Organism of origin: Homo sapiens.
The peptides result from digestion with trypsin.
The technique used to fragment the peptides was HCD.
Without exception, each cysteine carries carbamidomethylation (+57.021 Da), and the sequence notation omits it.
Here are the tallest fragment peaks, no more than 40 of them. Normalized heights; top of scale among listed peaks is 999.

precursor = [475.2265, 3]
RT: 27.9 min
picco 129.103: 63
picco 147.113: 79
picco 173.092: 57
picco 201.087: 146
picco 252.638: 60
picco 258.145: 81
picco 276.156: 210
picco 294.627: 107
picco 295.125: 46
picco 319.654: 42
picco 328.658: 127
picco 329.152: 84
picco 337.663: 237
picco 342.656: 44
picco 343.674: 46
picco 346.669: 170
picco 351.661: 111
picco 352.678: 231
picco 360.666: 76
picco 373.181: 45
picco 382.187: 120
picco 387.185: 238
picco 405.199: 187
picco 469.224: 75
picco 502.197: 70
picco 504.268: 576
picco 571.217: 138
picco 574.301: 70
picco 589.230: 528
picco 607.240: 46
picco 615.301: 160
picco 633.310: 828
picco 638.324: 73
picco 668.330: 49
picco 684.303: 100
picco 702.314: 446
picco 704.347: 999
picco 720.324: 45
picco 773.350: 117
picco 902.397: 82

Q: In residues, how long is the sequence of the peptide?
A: 12 residues long.

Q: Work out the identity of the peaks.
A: 147.11 -> y1+ +K; 276.16 -> y2+ +E; 405.20 -> y3+ +E; 504.27 -> y4+ +V; 252.64 -> y4++; 633.31 -> y5+ +E; 704.35 -> y6+ +A; 352.68 -> y6++; 574.30 -> y10++; 607.24 -> b5+; 720.32 -> b6+ +L; 360.67 -> b6++; 129.10 -> y1-H2O+; 258.15 -> y2-H2O+; 387.19 -> y3-H2O+; 615.30 -> y5-H2O+; 343.67 -> y6-H2O++; 502.20 -> b4-H2O+; 589.23 -> b5-H2O+; 702.31 -> b6-H2O+; 351.66 -> b6-H2O++; 773.35 -> b7-H2O+; 902.40 -> b8-H2O+; 469.22 -> precursor-H2O+++; 173.09 -> int(AE-CO); 201.09 -> int(AE)

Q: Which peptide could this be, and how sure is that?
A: EM(+15.99)KDSLAEVEEK
Match confidence: near certain, 99%